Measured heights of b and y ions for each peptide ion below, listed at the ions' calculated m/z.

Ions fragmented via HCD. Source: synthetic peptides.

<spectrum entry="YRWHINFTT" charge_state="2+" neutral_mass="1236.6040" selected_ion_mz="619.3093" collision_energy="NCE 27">
<mz_values>1118.5530 1074.5480 1017.5054 918.4468 870.4370 756.3940 732.3675 643.3099 595.3086 559.7802 537.7776 509.2563 506.2510 482.2245 435.7221 378.7007 368.1816 322.1586 320.1717 221.1132 120.0655</mz_values>
<intensity_values>4 2 16 5 27 47 3 35 3 62 20 100 15 5 96 6 4 5 7 17 9</intensity_values>
<label>"b8" "y8" "b7" "y7" "b6" "b5" "y6" "b4" "y5" "b8^2" "y8^2" "b7^2" "b3" "y4" "b6^2" "b5^2" "y3" "b4^2" "b2" "y2" "y1"</label>
</spectrum>

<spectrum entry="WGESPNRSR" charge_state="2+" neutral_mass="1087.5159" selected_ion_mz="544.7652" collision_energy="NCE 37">
<mz_values>902.4438 827.3795 716.3798 629.3478 451.7256 373.1506 358.6935 315.1775 262.1510 244.1080 175.1190</mz_values>
<intensity_values>10 12 10 21 28 12 100 20 11 25 50</intensity_values>
<label>"y8" "b7" "y6" "y5" "y8^2" "b3" "y6^2" "y5^2" "y2" "b2" "y1"</label>
</spectrum>

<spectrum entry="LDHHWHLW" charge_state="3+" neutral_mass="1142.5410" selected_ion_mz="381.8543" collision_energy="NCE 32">
<mz_values>826.3743 778.3784 689.3154 641.3195 515.7357 503.2361 470.2328 458.2223 455.2401 413.6908 389.6928 366.1772 321.1634 318.1812 229.1183 205.0972</mz_values>
<intensity_values>16 22 12 15 31 15 6 31 41 49 10 17 3 51 11 100</intensity_values>
<label>"b6" "y5" "b5" "y4" "y7^2" "b4" "b7^2" "y6^2" "y3" "b6^2" "y5^2" "b3" "y4^2" "y2" "b2" "y1"</label>
</spectrum>

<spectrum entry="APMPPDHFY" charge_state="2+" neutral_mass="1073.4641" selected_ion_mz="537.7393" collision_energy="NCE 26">
<mz_values>1003.4342 906.3815 893.3975 775.3409 746.3290 678.2882 502.2207 466.2085 453.6944 447.2024 397.1904 388.1741 373.6682 329.1496 300.1376 182.0812 169.0972</mz_values>
<intensity_values>2 23 1 100 4 10 20 2 9 6 1 23 2 4 12 3 24</intensity_values>
<label>"y8" "y7" "b8" "y6" "b7" "y5" "y8^2" "y3" "y7^2" "b8^2" "b4" "y6^2" "b7^2" "y2" "b3" "y1" "b2"</label>
</spectrum>

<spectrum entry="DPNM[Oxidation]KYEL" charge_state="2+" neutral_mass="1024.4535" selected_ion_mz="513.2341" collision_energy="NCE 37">
<mz_values>813.3811 765.3236 699.3382 602.2603 552.3028 474.1653 455.7206 424.2078 327.1299 261.1445 213.0870 132.1019</mz_values>
<intensity_values>13 10 11 14 28 29 15 11 24 5 26 100</intensity_values>
<label>"y6" "b6" "y5" "b5" "y4" "b4" "y7^2" "y3" "b3" "y2" "b2" "y1"</label>
</spectrum>